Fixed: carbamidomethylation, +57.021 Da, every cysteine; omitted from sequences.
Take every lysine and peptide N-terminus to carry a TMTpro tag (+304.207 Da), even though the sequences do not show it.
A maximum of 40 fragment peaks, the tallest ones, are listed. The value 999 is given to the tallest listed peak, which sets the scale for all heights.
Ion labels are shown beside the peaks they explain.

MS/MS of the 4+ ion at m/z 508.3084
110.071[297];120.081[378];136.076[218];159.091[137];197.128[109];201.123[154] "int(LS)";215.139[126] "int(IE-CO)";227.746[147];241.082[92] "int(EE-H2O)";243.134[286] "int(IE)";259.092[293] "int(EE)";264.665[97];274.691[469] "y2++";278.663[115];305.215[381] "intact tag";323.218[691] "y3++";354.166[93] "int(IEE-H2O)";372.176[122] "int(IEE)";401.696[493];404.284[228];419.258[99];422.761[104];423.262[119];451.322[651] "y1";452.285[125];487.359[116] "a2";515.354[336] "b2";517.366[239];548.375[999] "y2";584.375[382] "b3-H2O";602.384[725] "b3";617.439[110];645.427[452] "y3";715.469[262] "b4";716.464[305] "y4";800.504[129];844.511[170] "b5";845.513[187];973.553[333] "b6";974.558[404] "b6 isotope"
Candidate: PLSIEEIEVAPPK (almost certain, 99%)
Mods: only the fixed ones
Formula: C81[13C]14H158N16[15N]4O27
Share of listed intensity explained: 70%
Cleavages seen: 9 of 12
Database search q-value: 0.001
Organism: Homo sapiens

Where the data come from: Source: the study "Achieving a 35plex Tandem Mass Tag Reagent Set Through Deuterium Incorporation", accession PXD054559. The sample analysed here came from Homo sapiens. Sample conditions: material: cells. Proteolysis was carried out with trypsin. Precursor fragmentation: HCD.